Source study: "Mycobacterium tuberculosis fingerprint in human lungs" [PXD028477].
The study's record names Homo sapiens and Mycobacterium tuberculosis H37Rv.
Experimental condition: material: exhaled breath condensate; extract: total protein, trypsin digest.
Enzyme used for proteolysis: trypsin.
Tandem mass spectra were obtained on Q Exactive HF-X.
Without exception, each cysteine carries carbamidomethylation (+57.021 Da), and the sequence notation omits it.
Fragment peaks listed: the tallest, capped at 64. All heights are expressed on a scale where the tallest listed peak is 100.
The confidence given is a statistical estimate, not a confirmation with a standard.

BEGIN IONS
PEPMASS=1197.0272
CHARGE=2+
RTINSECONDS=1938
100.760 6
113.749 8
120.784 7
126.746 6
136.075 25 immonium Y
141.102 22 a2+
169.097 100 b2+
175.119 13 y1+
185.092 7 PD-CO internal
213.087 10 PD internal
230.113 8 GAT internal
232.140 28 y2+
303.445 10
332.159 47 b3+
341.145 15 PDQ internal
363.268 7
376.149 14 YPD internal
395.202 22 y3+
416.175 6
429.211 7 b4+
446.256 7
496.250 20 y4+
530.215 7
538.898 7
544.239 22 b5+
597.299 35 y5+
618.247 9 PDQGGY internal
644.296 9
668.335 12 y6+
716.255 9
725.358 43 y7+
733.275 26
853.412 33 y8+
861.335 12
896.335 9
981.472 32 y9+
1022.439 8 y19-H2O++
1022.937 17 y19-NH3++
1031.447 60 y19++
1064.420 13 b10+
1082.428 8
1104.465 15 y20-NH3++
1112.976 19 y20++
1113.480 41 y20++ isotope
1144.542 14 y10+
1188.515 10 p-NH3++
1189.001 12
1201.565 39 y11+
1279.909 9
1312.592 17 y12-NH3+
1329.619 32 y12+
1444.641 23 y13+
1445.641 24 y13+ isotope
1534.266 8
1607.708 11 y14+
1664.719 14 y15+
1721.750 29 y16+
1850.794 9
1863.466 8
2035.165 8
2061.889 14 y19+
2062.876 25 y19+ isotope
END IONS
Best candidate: PAYPDQGGYDQGYQQGATTYGR
Posterior probability: 99%
Calculated mass: 2392.0356 Da
Precursor error: +1.8 ppm
Intensity explained: 83%
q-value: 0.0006
Taxon: Mycobacterium tuberculosis
Precursor neutral mass: 2392.040 Da
Order taken from the database: P1-A2